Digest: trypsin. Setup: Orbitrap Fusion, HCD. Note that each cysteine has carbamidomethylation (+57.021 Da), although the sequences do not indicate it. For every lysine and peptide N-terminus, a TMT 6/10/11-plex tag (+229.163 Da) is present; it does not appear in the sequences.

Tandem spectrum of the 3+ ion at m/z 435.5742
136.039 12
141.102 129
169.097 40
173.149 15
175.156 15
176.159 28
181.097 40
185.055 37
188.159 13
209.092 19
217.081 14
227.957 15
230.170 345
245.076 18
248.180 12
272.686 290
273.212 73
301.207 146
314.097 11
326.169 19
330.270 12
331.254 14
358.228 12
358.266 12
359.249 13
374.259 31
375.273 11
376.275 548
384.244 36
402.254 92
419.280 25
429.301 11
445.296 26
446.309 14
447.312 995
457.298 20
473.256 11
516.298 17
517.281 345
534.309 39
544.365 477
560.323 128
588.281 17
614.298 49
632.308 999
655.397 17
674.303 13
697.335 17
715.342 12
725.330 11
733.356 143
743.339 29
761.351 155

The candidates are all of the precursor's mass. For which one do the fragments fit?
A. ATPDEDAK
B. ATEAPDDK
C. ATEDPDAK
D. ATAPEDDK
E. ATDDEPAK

Option E, ATDDEPAK. Matching b and y ions: 4 for A, 3 for B, 4 for C, 3 for D and 9 for E.

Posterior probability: 0.99
Marked peaks: 632.308 (b4), 447.312 (y2), 376.275 (y1), 544.365 (y3), 517.281 (b3), 230.170 (cleaved tag), 272.686 (y3(2+)), 761.351 (b5), 301.207 (b1), 733.356 (a5), 141.102 (int. PA-CO), 402.254 (b2), 273.212 (a1), 614.298 (b4-H2O), 169.097 (int. PA), 384.244 (b2-H2O), 374.259 (a2), 743.339 (b5-H2O), 245.076 (int. DE), 655.397 (y4-H2O), 217.081 (int. TD), 359.249 (y1-NH3), 358.266 (y1-H2O), 429.301 (y2-H2O)